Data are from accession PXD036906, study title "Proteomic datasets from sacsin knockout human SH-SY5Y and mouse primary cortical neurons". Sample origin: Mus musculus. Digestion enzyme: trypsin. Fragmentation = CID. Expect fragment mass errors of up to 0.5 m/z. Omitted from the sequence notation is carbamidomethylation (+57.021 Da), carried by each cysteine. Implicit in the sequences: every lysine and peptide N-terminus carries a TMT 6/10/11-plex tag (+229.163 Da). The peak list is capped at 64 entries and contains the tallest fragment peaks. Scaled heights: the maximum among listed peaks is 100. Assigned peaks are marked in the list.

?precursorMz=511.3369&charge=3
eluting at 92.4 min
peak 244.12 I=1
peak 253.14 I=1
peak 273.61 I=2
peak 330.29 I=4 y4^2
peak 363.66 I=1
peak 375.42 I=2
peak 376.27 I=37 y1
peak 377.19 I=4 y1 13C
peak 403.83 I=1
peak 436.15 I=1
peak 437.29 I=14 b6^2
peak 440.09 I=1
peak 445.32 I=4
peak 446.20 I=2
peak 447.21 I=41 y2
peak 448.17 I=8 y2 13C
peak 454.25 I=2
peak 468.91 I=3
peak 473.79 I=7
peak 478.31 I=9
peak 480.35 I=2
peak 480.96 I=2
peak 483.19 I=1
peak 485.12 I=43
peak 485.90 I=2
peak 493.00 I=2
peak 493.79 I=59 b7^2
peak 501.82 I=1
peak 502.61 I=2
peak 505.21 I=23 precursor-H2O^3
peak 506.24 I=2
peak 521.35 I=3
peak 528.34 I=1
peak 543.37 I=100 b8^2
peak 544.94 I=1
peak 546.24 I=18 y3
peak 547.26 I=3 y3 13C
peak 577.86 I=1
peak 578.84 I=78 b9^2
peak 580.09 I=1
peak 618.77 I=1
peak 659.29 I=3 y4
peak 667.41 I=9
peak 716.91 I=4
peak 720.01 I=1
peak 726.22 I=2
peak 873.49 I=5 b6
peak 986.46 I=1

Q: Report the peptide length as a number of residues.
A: 10 amino acid residues.

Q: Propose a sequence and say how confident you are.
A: AVVNLFLVAK - 0.99

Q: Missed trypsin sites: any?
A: No missed cleavages.

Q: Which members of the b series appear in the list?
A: b6, b7, b8 and b9.

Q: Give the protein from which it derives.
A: Vesicular inhibitory amino acid transporter (Slc32a1, O35633), residues 380 to 389.